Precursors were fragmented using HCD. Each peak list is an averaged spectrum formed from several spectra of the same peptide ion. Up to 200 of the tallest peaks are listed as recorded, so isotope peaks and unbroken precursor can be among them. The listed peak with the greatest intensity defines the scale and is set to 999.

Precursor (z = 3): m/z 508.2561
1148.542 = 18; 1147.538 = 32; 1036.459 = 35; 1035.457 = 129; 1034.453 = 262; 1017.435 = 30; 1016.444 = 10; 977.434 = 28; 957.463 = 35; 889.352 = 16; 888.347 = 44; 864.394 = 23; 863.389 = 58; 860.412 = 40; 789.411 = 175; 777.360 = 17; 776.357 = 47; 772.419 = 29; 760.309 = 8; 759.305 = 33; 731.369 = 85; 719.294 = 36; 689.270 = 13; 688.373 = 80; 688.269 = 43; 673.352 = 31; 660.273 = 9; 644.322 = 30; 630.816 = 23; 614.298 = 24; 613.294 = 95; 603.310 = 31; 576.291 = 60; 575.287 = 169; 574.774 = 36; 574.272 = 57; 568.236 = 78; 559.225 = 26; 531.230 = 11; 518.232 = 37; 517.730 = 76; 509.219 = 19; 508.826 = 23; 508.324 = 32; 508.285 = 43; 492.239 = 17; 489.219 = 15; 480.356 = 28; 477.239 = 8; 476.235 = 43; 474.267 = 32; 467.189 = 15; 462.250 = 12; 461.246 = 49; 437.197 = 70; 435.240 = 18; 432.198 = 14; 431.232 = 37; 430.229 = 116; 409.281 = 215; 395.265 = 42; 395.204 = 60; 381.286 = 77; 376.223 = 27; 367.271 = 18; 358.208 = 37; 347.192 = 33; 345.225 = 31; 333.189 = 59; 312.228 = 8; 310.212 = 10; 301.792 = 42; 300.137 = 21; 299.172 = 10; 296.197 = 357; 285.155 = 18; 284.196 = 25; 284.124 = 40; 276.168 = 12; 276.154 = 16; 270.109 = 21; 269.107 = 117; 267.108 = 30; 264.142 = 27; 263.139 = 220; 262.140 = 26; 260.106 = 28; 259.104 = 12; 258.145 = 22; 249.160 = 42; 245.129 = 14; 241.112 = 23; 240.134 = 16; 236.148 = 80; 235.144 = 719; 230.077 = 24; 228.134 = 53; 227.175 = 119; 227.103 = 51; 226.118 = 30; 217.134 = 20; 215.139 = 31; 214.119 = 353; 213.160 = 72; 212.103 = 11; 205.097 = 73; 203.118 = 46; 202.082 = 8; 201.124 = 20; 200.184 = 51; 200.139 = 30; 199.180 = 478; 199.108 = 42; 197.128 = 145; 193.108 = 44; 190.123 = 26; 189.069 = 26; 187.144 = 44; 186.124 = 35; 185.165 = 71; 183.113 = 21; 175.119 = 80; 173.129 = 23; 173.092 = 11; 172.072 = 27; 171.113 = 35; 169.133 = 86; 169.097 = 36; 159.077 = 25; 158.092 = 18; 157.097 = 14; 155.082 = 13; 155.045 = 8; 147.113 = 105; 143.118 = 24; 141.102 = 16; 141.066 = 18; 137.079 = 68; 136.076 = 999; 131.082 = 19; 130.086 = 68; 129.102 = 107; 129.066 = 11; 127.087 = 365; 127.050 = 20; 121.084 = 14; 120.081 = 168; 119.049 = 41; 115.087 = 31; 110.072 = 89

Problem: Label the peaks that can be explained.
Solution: 147.113 [y_1+] | 276.154 [y_2+] | 347.192 [y_3+] | 476.235 [y_4+] | 613.294 [y_5+] | 776.357 [y_6+] | 863.389 [y_7+] | 432.198 [y_7++] | 977.434 [y_8+] | 489.219 [y_8++] | 1034.453 [y_9+] | 517.730 [y_9++] | 1147.538 [y_10+] | 574.272 [y_10++] | 630.816 [y_11++] | 263.139 [b_2+] | 376.223 [b_3+] | 129.102 [y_1-H2O+] | 130.086 [y_1-NH3+] | 258.145 [y_2-H2O+] | 1016.444 [y_9-H2O+] | 1017.435 [y_9-NH3+] | 245.129 [b_2-H2O+] | 358.208 [b_3-H2O+] | 235.144 [a_2+] | 259.104 [int(GNS)] | 284.196 [int(LIG)] | 285.155 [int(IGN)] | 467.189 [int(HEAE)] | 110.072 [imm. H] | 136.076 [imm. Y] | 137.079 [imm. Y iso1] | 236.148 [a_2+ iso1] | 264.142 [b_2+ iso1] | 477.239 [y_4+ iso1] | 518.232 [y_9++ iso1] | 574.774 [y_10++ iso1] | 614.298 [y_5+ iso1] | 777.360 [y_6+ iso1] | 864.394 [y_7+ iso1] | 1035.457 [y_9+ iso1] | 1036.459 [y_9+ iso2] | 1148.542 [y_10+ iso1]

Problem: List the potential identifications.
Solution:
1. YVLIGNSYHEAEK, 99%